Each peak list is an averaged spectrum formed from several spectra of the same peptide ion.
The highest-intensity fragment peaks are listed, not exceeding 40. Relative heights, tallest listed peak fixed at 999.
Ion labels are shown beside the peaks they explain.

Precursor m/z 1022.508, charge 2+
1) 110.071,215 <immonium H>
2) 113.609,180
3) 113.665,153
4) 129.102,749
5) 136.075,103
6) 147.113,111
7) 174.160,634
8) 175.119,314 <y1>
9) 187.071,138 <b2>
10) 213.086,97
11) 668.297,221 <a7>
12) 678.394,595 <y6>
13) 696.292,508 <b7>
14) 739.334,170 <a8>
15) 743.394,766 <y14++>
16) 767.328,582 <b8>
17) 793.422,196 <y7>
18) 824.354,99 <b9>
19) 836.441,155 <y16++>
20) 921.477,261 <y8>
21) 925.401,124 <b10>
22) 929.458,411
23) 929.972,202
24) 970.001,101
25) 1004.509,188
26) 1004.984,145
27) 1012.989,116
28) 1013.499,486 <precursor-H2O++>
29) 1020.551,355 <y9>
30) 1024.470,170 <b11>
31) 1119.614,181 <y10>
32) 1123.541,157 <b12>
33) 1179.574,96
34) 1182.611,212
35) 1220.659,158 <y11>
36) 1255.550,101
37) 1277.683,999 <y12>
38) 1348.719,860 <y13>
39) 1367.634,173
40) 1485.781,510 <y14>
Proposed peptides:
1. GEGESVHAGTVVQDGSVLFR (99%)
PTMs: none
Formula: C87H138N26O31
Calculated monoisotopic mass: 2043.0021 Da
Intensity explained: 69%
Bond coverage: 12 of 19
Residues whose order the peaks leave open: G1-E2, G3-E4, S5-V6, G15-F19

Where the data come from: Origin (species): Escherichia coli. The method of fragmentation was HCD.